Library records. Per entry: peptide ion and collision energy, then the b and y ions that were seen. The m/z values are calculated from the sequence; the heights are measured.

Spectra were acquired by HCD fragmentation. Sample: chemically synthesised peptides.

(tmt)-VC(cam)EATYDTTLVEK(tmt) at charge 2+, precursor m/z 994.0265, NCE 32
{329.239, 69%} "b1"|{376.276, 100%} "y1"|{489.269, 26%} "b2"|{505.318, 73%} "y2"|{604.387, 48%} "y3"|
{618.312, 58%} "b3"|{689.349, 46%} "b4"|{717.471, 27%} "y4"|{790.397, 41%} "b5"|{818.518, 17%} "y5"|
{919.566, 73%} "y6"|{953.460, 25%} "b6"|{1034.593, 35%} "y7"|{1068.487, 92%} "b7"|{1169.535, 20%} "b8"|
{1197.656, 26%} "y8"|{1270.582, 27%} "b9"|{1298.704, 25%} "y9"|{1369.741, 24%} "y10"|{1383.666, 26%} "b10"|
{1482.735, 28%} "b11"|{1498.784, 13%} "y11"|{1611.777, 20%} "b12"|{1658.814, 31%} "y12"

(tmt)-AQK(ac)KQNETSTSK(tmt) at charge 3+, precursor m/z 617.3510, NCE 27
{364.237, 21%} "b4^2"|{376.276, 29%} "y1"|{428.266, 24%} "b5^2"|{463.308, 52%} "y2"|{485.288, 17%} "b6^2"|
{549.809, 80%} "b7^2"|{564.355, 61%} "y3"|{600.333, 53%} "b8^2"|{651.387, 88%} "y4"|{727.466, 14%} "b4"|
{752.435, 100%} "y5"|{881.478, 18%} "y6"|{995.521, 28%} "y7"

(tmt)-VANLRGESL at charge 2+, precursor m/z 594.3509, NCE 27
{132.102, 5%} "y1"|{219.134, 33%} "y2"|{329.239, 38%} "b1"|{392.256, 68%} "b5^2"|{400.276, 9%} "b2"|
{420.766, 4%} "b6^2"|{485.288, 100%} "b7^2"|{514.319, 10%} "b3"|{528.804, 35%} "b8^2"|{561.299, 3%} "y5"|
{627.403, 11%} "b4"|{788.426, 6%} "y7"|{859.463, 23%} "y8"

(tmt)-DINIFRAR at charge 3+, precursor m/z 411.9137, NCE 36
{175.119, 50%} "y1"|{201.632, 2%} "y3^2"|{246.156, 28%} "y2"|{275.166, 6%} "y4^2"|{331.708, 8%} "y5^2"|
{345.197, 90%} "b1"|{388.730, 11%} "y6^2"|{402.257, 4%} "y3"|{445.272, 70%} "y7^2"|{458.281, 76%} "b2"|
{494.793, 10%} "b6^2"|{549.326, 10%} "y4"|{572.324, 100%} "b3"|{662.410, 5%} "y5"|{685.408, 14%} "b4"|
{776.453, 5%} "y6"|{832.477, 5%} "b5"

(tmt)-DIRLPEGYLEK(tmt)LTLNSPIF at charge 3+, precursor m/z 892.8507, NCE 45
{166.086, 14%} "y1"|{279.170, 17%} "y2"|{307.695, 40%} "b3^2"|{345.197, 100%} "b1"|{364.237, 2%} "b4^2"|
{376.223, 11%} "y3"|{412.763, 2%} "b5^2"|{458.281, 25%} "b2"|{477.285, 19%} "b6^2"|{505.795, 13%} "b7^2"|
{587.327, 15%} "b8^2"|{614.382, 24%} "b3"|{643.869, 11%} "b9^2"|{708.390, 21%} "b10^2"|{727.466, 6%} "b4"|
{887.019, 17%} "b11^2"|{943.561, 7%} "b12^2"|{953.562, 11%} "b6"|{994.085, 6%} "b13^2"|{1050.627, 3%} "b14^2"|
{1107.649, 4%} "b15^2"|{1173.646, 3%} "b8"|{1286.731, 3%} "b9"|{1415.773, 12%} "b10"

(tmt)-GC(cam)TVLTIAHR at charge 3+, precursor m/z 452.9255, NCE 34
{156.593, 2%} "y2^2"|{175.119, 34%} "y1"|{192.111, 3%} "y3^2"|{248.653, 6%} "y4^2"|{287.192, 5%} "b1"|
{299.177, 7%} "y5^2"|{312.178, 13%} "y2"|{355.719, 4%} "y6^2"|{383.215, 55%} "y3"|{447.222, 24%} "b2"|
{496.299, 47%} "y4"|{548.270, 98%} "b3"|{597.347, 100%} "y5"|{647.338, 71%} "b4"|{710.431, 58%} "y6"|
{760.422, 17%} "b5"|{809.499, 3%} "y7"|{861.470, 7%} "b6"

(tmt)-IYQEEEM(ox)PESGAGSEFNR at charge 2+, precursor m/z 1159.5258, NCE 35
{175.119, 28%} "y1"|{289.162, 7%} "y2"|{343.254, 96%} "b1"|{436.230, 27%} "y3"|{506.318, 50%} "b2"|
{565.273, 8%} "y4"|{634.376, 44%} "b3"|{652.305, 8%} "y5"|{709.326, 17%} "y6"|{763.419, 48%} "b4"|
{780.363, 11%} "y7"|{837.385, 22%} "y8"|{892.461, 50%} "b5"|{924.417, 52%} "y9"|{1021.504, 82%} "b6"|
{1053.460, 6%} "y10"|{1150.512, 100%} "y11"|{1168.539, 18%} "b7"|{1297.548, 6%} "y12"|{1394.635, 3%} "b9"|
{1426.590, 3%} "y13"|{1684.676, 3%} "y15"|{1975.797, 3%} "y17"

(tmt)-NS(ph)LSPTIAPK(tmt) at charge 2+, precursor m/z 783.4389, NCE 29
{344.213, 19%} "b1"|{376.276, 15%} "y1"|{473.328, 100%} "y2"|{511.211, 7%} "b2"|{544.366, 34%} "y3"|
{657.450, 6%} "y4"|{711.328, 7%} "b4"|{758.497, 3%} "y5"|{855.550, 35%} "y6"|{909.428, 1%} "b6"|
{942.582, 16%} "y7"|{1022.512, 2%} "b7"|{1055.666, 8%} "y8"|{1093.549, 5%} "b8"

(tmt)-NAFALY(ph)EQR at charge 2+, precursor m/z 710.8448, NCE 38
{175.119, 91%} "y1"|{303.178, 100%} "y2"|{344.213, 80%} "b1"|{415.250, 67%} "b2"|{432.220, 9%} "y3"|
{562.319, 67%} "b3"|{633.356, 96%} "b4"|{675.250, 11%} "y4"|{746.440, 68%} "b5"|{788.334, 14%} "y5"|
{859.371, 24%} "y6"|{989.469, 20%} "b6"|{1006.439, 24%} "y7"|{1077.476, 20%} "y8"|{1118.512, 14%} "b7"|
{1246.571, 16%} "b8"

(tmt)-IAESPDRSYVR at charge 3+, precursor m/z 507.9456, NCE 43
{175.119, 100%} "y1"|{274.187, 9%} "y2"|{340.696, 58%} "y5^2"|{343.254, 43%} "b1"|{398.209, 2%} "y6^2"|
{414.291, 52%} "b2"|{437.251, 11%} "y3"|{446.735, 7%} "y7^2"|{490.251, 32%} "y8^2"|{499.777, 13%} "b7^2"|
{524.283, 29%} "y4"|{543.334, 50%} "b3"|{554.773, 2%} "y9^2"|{590.291, 10%} "y10^2"|{624.825, 8%} "b9^2"|
{630.366, 20%} "b4"|{674.359, 4%} "b10^2"|{680.384, 3%} "y5"|{842.446, 6%} "b6"

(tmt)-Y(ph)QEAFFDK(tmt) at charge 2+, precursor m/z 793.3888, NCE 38
{376.276, 100%} "y1"|{473.200, 35%} "b1"|{491.303, 22%} "y2"|{601.258, 22%} "b2"|{638.371, 25%} "y3"|
{730.301, 31%} "b3"|{785.440, 17%} "y4"|{801.338, 26%} "b4"|{856.477, 15%} "y5"|{948.407, 13%} "b5"|
{985.519, 8%} "y6"|{1095.475, 5%} "b6"|{1113.578, 6%} "y7"|{1210.502, 21%} "b7"